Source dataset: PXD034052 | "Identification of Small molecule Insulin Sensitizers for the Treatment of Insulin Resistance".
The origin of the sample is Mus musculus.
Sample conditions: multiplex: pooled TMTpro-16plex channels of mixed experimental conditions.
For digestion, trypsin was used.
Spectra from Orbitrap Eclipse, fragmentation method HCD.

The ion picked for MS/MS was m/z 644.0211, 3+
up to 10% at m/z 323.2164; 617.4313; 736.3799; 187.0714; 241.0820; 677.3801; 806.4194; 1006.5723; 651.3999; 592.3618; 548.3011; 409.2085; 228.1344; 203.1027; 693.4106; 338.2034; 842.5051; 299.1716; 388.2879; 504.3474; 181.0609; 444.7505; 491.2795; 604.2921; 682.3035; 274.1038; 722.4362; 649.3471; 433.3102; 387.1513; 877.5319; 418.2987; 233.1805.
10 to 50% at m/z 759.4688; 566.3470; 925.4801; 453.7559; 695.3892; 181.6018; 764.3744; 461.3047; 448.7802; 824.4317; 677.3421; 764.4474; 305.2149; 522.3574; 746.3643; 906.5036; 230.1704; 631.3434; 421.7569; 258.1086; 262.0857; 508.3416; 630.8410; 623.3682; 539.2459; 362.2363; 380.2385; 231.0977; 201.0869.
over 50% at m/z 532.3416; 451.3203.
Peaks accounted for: y1 = 451.3203 | y2 = 566.3470 | y3 = 695.3892 | y4 = 824.4317 | y5 = 925.4801 | b1 = 362.2363 | b2 = 461.3047 | b3 = 532.3416 | b5 = 759.4688 | b6 = 906.5036 | y3-H2O = 677.3801 | y4-H2O = 806.4194 | b6-CH4SO = 842.5051 | a2 = 433.3102 | a3 = 504.3474 | internal TE-CO = 203.1027 | internal IN = 228.1344 | internal TE = 231.0977 | internal NM(ox) = 262.0857 | internal AIN = 299.1716 | intact tag = 305.2149
Candidate: (tmtpro)-GVAINM(ox)VTEEDK(tmtpro)
Est. probability: 99%
PTMs: a TMTpro tag on the N-terminus, oxidation on M6 and a TMTpro tag on K12 | Formula: C70[13C]14H142N16[15N]4O28S | Theoretical neutral mass: 1929.0374 Da | Share of listed intensity explained: 51% | Cleavages seen: 10 of 11 | Order not fixed by the main ion series: I4-N5